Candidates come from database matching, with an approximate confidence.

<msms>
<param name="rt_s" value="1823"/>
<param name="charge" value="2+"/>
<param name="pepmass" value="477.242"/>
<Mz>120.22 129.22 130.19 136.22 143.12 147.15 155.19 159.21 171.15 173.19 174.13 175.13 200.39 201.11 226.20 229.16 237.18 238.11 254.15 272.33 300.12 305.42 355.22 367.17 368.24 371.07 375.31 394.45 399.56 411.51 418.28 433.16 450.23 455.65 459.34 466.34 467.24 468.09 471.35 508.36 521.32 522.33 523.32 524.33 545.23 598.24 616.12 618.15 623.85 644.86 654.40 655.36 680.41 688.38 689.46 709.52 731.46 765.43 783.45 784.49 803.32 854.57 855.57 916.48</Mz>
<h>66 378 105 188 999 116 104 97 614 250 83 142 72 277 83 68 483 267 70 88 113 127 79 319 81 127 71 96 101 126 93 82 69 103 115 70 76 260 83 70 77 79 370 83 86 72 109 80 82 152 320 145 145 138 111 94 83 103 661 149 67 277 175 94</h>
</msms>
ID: VAEMGVGYK
ID confidence: firm, 99%
PTMs: none | Formula: C42H68N10O13S | Calculated mass: 952.4688 Da | Neutral mass: 952.469 Da | Order not fixed by the main ion series: G7-Y8
Fragment matches:
147.15  y1
367.17  y3
466.34  y4
523.32  y5
654.40  y6
783.45  y7
854.57  y8
171.15  b2
300.12  b3
129.22  y1-H2O
765.43  y7-H2O
143.12  a2
136.22  immonium Y
368.24  y3 isotope
524.33  y5 isotope
655.36  y6 isotope
784.49  y7 isotope
855.57  y8 isotope

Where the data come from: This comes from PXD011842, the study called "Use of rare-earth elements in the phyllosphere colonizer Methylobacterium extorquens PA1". The specimen is from Methylorubrum extorquens PA1. Sample details: strain: PA1; material: bacterial cells. Enzyme: trypsin. Instrument used: Orbitrap Fusion. Fragmentation used: HCD. The fragment scans are low resolution (about ±0.5 m/z).